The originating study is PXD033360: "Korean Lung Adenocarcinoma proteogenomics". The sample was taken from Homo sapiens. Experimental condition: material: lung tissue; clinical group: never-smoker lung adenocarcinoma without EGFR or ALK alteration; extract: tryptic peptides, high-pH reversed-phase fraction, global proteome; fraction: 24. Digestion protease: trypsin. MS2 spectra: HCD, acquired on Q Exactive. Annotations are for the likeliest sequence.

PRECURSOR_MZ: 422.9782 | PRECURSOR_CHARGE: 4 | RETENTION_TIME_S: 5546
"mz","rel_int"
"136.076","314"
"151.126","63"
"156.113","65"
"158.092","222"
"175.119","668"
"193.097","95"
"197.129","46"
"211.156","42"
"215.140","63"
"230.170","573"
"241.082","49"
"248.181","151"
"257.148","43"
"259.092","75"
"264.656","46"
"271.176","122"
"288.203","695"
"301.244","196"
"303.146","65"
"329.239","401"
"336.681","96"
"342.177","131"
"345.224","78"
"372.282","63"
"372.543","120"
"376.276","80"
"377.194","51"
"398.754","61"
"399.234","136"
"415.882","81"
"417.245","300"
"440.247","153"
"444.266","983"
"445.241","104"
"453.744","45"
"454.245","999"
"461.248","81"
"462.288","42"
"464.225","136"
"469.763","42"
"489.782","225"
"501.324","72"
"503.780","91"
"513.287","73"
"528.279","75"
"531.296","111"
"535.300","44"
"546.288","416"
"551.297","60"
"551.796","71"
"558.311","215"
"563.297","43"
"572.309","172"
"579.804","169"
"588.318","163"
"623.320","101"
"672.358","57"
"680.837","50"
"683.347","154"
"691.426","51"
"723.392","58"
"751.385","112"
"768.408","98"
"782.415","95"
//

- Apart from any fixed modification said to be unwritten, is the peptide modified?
  Yes, it has a TMT 6/10/11-plex tag on the N-terminus.

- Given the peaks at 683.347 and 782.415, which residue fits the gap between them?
  Delta = 99.068; match: valine (V) (residue mass 99.068).

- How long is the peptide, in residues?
  12 residues.

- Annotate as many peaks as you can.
  y1 (175.12), y2 (288.20), y3 (417.25), y4 (546.29), y5 (683.35), y5++ (342.18), y6 (782.42), y7++ (469.76), y8++ (551.30), y9++ (579.80), y10++ (623.32), y10+++ (415.88), y11++ (680.84), b1 (329.24), b2 (444.27), b3 (531.30), b4 (588.32), b5 (751.39), b6++ (454.25), b7++ (503.78), b8++ (572.31), y1-NH3 (158.09), y2-NH3 (271.18), y3-H2O (399.23), y4-H2O (528.28), y7-NH3++ (461.25), b3-H2O (513.29), b6-H2O++ (445.24), a1 (301.24), a5 (723.39), internal-EE-H2O (241.08), internal-EE (259.09), internal-GYR (377.19), internal-SGYR (464.23), imm. Y (136.08), tag ion (230.17), y8++ isotope (551.80)

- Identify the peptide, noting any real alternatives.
  (+229.16)-VDSGYRVHEELR - confident

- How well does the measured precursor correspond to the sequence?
  Calculated m/z: 422.9784; error: -0.5 ppm.

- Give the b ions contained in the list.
  b1, b2, b3, b4, b5, b6, b7 and b8.